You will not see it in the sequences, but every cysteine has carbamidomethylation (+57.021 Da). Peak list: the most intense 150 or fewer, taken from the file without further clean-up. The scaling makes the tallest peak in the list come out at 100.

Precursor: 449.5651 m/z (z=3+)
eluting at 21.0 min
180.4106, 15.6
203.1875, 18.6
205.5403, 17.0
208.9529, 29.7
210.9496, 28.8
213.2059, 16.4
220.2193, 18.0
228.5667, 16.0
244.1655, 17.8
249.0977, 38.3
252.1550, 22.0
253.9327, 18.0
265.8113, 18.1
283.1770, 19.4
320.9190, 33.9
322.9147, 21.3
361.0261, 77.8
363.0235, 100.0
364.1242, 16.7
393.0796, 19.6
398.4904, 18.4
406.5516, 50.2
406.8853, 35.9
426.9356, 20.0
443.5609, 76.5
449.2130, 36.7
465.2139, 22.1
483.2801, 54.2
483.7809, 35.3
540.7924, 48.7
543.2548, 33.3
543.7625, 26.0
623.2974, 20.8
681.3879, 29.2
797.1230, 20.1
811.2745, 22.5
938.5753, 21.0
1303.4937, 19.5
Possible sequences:
1. EHDQRPPSVGPK	probable
Theoretical neutral mass: 1345.6739 Da; Matched intensity: 41%; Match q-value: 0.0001; Protein match: Uncharacterized protein (CTHT_0004500, G0RXW2); Position in protein: 668-679; Species: Chaetomium thermophilum
Assigned peaks:
ion	m/z
y2	244.1655
y7	681.3879
y9²⁺	483.2801
y10²⁺	540.7924
y11³⁺	406.5516
y3-H2O	283.1770
b2-H2O	249.0977
b3-H2O	364.1242
b8-H2O²⁺	465.2139
b10-H2O²⁺	543.2548
precursor-H2O³⁺	443.5609
y11³⁺ iso1	406.8853
y9²⁺ iso1	483.7809

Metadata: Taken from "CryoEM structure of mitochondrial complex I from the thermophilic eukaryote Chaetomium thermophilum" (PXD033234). Taxon: Thermochaetoides thermophila. Recorded for this sample: material: purified mitochondrial complex I. Digestion enzyme: trypsin. Note that the data were acquired on Orbitrap Fusion Lumos with HCD fragmentation.